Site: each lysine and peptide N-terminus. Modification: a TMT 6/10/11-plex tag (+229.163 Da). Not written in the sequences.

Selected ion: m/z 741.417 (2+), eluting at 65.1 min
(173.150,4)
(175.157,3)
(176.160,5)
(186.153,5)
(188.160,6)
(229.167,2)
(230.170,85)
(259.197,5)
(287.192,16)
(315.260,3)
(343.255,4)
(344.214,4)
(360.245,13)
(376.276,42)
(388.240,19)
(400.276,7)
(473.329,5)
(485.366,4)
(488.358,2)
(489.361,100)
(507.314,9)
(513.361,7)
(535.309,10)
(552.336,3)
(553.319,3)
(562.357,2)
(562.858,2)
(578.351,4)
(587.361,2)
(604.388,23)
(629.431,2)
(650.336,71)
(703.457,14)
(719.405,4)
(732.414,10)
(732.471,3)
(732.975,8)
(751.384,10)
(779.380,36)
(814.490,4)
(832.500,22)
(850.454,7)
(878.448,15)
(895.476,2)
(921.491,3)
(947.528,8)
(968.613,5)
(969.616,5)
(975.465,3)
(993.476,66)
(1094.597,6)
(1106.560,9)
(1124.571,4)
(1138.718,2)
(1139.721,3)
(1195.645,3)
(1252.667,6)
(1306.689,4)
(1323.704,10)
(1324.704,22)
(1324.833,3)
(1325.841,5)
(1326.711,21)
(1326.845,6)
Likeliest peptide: GTFDEVDLK (0.99)
Molecular formula: C61[13C]8H110N12[15N]2O21 | Calculated monoisotopic mass: 1480.8179 Da | Bond coverage: 8 of 8 | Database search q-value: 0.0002 | Precursor neutral mass: 1480.819 Da
Fragment ions:
cleaved tag	230.170
a1	259.197
b1	287.192
a2	360.245
y1	376.276
b2	388.240
y2	489.361
a3	507.314
b3	535.309
y3-NH3	587.361
y3	604.388
b4	650.336
y4	703.457
precursor-H2O^2	732.414
a5	751.384
b5	779.380
y5-H2O	814.490
y5	832.500
a6	850.454
b6	878.448
y6	947.528
b7-H2O	975.465
b7	993.476
y7	1094.597
b8	1106.560
y8	1195.645

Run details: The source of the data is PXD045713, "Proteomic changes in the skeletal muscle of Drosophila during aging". Source species: Drosophila melanogaster. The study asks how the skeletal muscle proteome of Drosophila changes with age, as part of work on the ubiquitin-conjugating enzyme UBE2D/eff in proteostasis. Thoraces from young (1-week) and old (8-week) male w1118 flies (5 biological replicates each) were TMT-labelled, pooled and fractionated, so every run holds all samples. Sample conditions: run type: fraction series; strain: w1118; material: thorax (skeletal muscle), male; mixed conditions: age 1 week and 8 weeks; fraction: 9. Proteins were digested with trypsin. Mass spectrometer: Orbitrap Fusion. Fragmentation method: HCD.